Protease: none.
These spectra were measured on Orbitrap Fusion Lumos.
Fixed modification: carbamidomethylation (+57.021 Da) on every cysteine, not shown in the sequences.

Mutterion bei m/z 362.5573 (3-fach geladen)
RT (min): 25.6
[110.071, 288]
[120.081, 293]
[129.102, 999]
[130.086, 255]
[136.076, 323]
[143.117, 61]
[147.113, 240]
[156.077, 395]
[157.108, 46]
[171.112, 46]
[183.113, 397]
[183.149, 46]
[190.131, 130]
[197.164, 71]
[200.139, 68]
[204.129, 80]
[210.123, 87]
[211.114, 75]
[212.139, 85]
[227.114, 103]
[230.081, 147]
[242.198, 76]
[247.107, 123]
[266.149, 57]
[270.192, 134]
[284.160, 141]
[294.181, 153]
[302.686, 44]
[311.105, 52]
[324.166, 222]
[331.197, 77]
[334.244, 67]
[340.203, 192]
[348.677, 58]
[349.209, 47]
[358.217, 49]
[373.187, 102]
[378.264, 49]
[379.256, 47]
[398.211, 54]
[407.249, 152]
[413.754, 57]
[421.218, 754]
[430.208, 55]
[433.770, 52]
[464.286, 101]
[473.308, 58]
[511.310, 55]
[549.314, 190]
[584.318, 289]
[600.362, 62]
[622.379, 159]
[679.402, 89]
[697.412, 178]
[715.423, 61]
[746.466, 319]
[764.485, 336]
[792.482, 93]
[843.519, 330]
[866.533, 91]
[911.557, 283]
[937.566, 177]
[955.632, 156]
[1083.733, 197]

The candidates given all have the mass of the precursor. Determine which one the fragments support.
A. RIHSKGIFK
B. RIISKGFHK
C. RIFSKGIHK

The answer is A, RIHSKGIFK. Ion types: b and y; matched: 10 for A, 2 for B and 2 for C.

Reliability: 99%
Identified fragments:
ion	m/z
y1-H2O+	129.102
a7+	764.485
Imm-F	120.081
Imm-H	110.071
y1-NH3+	130.086
y1+	147.113
b6++	340.203
b5+	622.379
y2+	294.181
b3+	407.249
b2+	270.192
y4+	464.286
b7+	792.482
b6+	679.402
b3++	204.129
b6-H2O++	331.197
a2+	242.198
a3+	379.256
b5-H2O++	302.686